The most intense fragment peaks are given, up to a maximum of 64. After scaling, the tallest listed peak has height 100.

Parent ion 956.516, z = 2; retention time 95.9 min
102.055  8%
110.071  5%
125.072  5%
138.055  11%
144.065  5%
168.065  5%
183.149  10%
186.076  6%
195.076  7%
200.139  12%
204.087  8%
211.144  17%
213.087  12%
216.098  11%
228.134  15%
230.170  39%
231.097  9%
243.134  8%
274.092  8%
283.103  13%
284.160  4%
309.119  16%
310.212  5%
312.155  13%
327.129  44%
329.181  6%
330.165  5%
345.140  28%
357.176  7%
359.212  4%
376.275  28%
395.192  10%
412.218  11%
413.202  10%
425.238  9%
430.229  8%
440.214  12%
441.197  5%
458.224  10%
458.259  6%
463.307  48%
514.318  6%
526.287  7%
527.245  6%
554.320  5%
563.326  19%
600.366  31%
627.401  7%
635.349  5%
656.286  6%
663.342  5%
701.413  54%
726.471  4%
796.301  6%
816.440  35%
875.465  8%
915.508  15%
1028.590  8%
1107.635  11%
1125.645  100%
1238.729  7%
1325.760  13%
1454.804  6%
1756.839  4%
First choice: ETNLESLPLVDTHSK(+229.16)
How sure: 0.99
Formula: C80[13C]4H139N20[15N]O29 | Bonds covered: 13 of 14 | Protein match: Vimentin (Vim, P20152) | Protein positions: 425-439 | Species: Mus musculus | Precursor neutral mass: 1911.017 Da | Stretches of unproven order: E1-T2
Fragment ions:
102.055,a1
110.071,imm. H
183.149,internal LP-CO
200.139,internal NL-CO
211.144,internal LP
213.087,b2-H2O
216.098,internal TN
228.134,internal NL
230.170,tag ion
231.097,b2
243.134,internal LE
310.212,internal PLV
312.155,internal LES-H2O
327.129,b3-H2O
329.181,internal TNL
330.165,internal LES
345.140,b3
357.176,internal NLE
376.275,y1
425.238,internal PLVD
430.229,a4
440.214,b4-H2O
441.197,b4-NH3
458.224,b4
463.307,y2
526.287,internal PLVDT
554.320,y8-H2O^2
563.326,y8^2
600.366,y3
656.286,b6-H2O
663.342,internal PLVDTH
701.413,y4
816.440,y5
915.508,y6
1028.590,y7
1107.635,y8-H2O
1125.645,y8
1238.729,y9
1325.760,y10
1454.804,y11

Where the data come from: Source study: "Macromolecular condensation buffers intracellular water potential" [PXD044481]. This sample is of Mus musculus origin. Experimental condition: material: primary lung fibroblasts; tmt channels: control, hypoosmotic, hyperosmotic, low temperature, high temperature (duplicates) mixed in one run. Digestion was done with trypsin. Instrument and fragmentation method: Q Exactive, HCD.